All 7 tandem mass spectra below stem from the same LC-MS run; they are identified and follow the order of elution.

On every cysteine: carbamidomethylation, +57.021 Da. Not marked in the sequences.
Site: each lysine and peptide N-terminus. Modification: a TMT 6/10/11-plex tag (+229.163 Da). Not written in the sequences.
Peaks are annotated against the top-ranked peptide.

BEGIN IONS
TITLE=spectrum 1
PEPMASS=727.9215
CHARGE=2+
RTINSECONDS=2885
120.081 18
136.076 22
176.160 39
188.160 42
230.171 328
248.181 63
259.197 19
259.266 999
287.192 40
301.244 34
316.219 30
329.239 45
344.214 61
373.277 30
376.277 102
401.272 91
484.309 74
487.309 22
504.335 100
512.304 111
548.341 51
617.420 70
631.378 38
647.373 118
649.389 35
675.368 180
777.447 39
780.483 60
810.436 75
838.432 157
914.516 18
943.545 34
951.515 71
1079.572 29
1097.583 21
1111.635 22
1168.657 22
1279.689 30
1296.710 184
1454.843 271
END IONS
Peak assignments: 376.28 y1 +K, 504.34 y2 +Q, 617.42 y3 +I, 780.48 y4 +Y, 943.55 y5 +Y, 1111.64 y7 +PA, 1168.66 y8 +G, 287.19 b1 +G, 344.21 b2 +G, 512.30 b4 +PA, 675.37 b5 +Y, 838.43 b6 +Y, 951.52 b7 +I, 1079.57 b8 +Q, 487.31 y2-NH3, 259.20 a1, 316.22 a2, 484.31 a4, 647.37 a5, 810.44 a6, 1454.84 prec, 136.08 immonium Y, 230.17 whole tag
Proposed peptide: GGPAYYIQK
Posterior probability: 0.99
Calculated monoisotopic mass: 1453.8335 Da
Matched intensity: 53%
Species: Bacillus subtilis

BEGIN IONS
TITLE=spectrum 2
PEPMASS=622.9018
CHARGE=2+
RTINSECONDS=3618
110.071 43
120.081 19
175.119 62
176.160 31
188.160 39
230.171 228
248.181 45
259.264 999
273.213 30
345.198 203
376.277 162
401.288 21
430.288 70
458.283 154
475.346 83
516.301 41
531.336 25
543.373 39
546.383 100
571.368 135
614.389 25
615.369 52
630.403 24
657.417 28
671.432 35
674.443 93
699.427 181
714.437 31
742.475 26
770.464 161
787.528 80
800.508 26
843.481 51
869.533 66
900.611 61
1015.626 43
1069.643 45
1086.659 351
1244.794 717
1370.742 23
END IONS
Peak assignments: 376.28 y1 +K, 475.35 y2 +V, 546.38 y3 +A, 674.44 y4 +Q, 787.53 y5 +L, 900.61 y6 +L, 345.20 b1 +D, 458.28 b2 +L, 571.37 b3 +L, 699.43 b4 +Q, 770.46 b5 +A, 869.53 b6 +V, 657.42 y4-NH3, 430.29 a2, 543.37 a3, 671.43 a4, 614.39 prec-NH3(2+), 230.17 whole tag
Proposed peptide: DLLQAVK
Posterior probability: 0.99
Calculated monoisotopic mass: 1243.7906 Da
Matched intensity: 41%
Species: Bacillus subtilis

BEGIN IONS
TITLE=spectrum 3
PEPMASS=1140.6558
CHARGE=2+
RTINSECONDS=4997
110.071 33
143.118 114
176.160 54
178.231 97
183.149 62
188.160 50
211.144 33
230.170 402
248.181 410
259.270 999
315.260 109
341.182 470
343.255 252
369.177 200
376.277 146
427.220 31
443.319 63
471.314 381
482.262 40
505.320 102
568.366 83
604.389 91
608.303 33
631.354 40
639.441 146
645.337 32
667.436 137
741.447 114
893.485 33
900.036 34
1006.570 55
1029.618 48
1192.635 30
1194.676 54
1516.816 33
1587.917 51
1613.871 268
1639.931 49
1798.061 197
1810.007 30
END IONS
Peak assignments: 631.35 y7, 893.49 y9 +YV, 1006.57 y10 +L, 1192.64 y12 +GE, 1516.82 y16, 1613.87 y17 +P, 343.26 b1 +L, 471.31 b2 +Q, 568.37 b3 +P, 667.44 b4 +V, 315.26 a1, 443.32 a2, 639.44 a4, 230.17 whole tag
Proposed peptide: LQPVPPGVAGELYVSGAGLAR
Posterior probability: 0.90
Calculated monoisotopic mass: 2279.2841 Da
Matched intensity: 36%
Species: Bacillus subtilis

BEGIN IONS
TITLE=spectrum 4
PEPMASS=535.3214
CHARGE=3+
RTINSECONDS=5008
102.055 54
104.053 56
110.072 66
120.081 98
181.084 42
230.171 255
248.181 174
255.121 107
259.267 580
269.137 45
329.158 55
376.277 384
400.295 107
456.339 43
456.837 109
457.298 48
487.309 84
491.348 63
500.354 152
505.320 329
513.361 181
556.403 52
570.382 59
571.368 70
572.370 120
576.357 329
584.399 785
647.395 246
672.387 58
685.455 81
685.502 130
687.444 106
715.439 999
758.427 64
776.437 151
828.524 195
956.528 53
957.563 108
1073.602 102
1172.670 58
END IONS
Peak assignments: 376.28 y1 +K, 505.32 y2 +E, 576.36 y3 +A, 647.40 y4 +A, 776.44 y5 +E, 513.36 b3 +IGL, 584.40 b4 +A, 715.44 b5 +M, 828.52 b6 +I, 957.56 b7 +E, 487.31 y2-H2O, 758.43 y5-H2O, 556.40 a4, 687.44 a5, 102.06 immonium E, 104.05 immonium M, 230.17 whole tag
Proposed peptide: IGLAMIEAAEK
Posterior probability: 0.99
Calculated monoisotopic mass: 1602.9421 Da
Matched intensity: 64%
Species: Bacillus subtilis

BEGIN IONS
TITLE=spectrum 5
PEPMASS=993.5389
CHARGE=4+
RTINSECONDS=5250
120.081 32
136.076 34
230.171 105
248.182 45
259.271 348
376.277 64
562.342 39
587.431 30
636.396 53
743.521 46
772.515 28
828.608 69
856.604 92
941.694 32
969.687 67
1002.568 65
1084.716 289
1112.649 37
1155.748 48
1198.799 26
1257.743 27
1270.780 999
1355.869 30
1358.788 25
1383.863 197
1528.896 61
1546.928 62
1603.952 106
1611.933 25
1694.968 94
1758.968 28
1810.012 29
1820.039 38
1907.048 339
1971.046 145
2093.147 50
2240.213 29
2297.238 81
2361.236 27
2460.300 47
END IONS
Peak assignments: 376.28 y1 +K, 562.34 y3 +GE, 1002.57 y7, 1257.74 y9 +VR, 1358.79 y10 +T, 1528.90 y12 +GI, 587.43 b1 +K, 743.52 b3 +VG, 856.60 b4 +L, 969.69 b5 +I, 1084.72 b6 +D, 1155.75 b7 +A, 1270.78 b8 +D, 1383.86 b9 +I, 1546.93 b10 +Y, 1603.95 b11 +G, 1611.93 y13-CH4SO, 1758.97 y14-CH4SO, 1971.05 y16-CH4SO, 2361.24 y20-CH4SO, 1820.04 b13-H2O, 828.61 a4, 941.69 a5, 1355.87 a9, 120.08 immonium F, 136.08 immonium Y, 230.17 whole tag
Proposed peptide: KVGLIDADIYGFSVPDM[+15.9949]M[+15.9949]GITVRPTIEGEK
Posterior probability: 0.99
Calculated monoisotopic mass: 3970.1404 Da
Matched intensity: 70%
Species: Bacillus subtilis

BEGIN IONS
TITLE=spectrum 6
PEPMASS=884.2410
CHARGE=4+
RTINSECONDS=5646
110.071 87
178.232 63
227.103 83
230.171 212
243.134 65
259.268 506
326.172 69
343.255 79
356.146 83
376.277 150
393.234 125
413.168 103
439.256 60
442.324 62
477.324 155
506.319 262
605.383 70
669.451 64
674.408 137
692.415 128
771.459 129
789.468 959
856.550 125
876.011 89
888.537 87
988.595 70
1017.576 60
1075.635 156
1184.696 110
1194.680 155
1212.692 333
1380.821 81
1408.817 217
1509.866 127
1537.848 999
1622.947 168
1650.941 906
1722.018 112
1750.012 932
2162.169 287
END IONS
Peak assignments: 376.28 y1 +K, 477.32 y2 +T, 605.38 y3 +Q, 692.42 y4 +S, 789.47 y5 +P, 888.54 y6 +V, 1017.58 y7 +E, 343.26 b1 +L, 442.32 b2 +V, 669.45 b4 +LN, 988.60 b7 +VGY, 1075.64 b8 +S, 1212.69 b9 +H, 1408.82 b11 +PV, 1537.85 b12 +E, 1650.94 b13 +I, 1750.01 b14 +V, 2162.17 b18, 674.41 y4-H2O, 771.46 y5-H2O, 1194.68 b9-H2O, 1184.70 a9, 1380.82 a11, 1509.87 a12, 1622.95 a13, 1722.02 a14, 227.10 internal PE, 243.13 internal EI, 326.17 internal PVE, 356.15 internal PEE, 413.17 internal PEEG, 439.26 internal PVEI, 110.07 immonium H, 230.17 whole tag
Proposed peptide: LVLNVGYSHPVEIVPEEGIEIEVPSQTK
Posterior probability: 0.99
Calculated monoisotopic mass: 3532.9434 Da
Matched intensity: 87%
Species: Bacillus subtilis

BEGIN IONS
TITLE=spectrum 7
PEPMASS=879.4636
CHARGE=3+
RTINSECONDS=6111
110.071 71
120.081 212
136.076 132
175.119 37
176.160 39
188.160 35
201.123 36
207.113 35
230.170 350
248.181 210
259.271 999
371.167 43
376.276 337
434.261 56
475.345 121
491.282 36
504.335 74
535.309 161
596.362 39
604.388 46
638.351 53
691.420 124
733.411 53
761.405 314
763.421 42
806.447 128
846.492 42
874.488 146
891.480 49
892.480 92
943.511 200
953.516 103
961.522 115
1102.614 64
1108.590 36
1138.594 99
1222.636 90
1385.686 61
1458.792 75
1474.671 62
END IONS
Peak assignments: 376.28 y1 +K, 475.35 y2 +V, 604.39 y3 +E, 691.42 y4 +S, 806.45 y5 +D, 953.52 y6 +F, 1138.59 y8 +GQ, 434.26 b2 +GF, 535.31 b3 +T, 761.41 b5 +PE, 874.49 b6 +I, 961.52 b7 +S, 1108.59 b8 +F, 1222.64 b9 +N, 1385.69 b10 +Y, 943.51 b7-H2O, 733.41 a5, 846.49 a6, 201.12 internal IS, 120.08 immonium F, 136.08 immonium Y, 230.17 whole tag
Proposed peptide: GFTPEISFNYLGQFDSEVK
Posterior probability: 0.99
Calculated monoisotopic mass: 2635.3576 Da
Matched intensity: 59%
Species: Bacillus subtilis

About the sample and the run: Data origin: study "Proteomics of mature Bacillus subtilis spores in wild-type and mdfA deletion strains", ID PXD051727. This sample is of Bacillus subtilis PY79 origin. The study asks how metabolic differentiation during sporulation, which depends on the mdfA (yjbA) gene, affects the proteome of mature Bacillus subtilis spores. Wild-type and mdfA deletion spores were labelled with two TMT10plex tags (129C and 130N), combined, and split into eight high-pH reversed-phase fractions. Experimental condition: strain: PY79; material: mature spores; extract: high pH reversed-phase peptide fraction; fraction: 5. The protease used was trypsin. The mass spectrometer was Orbitrap Fusion.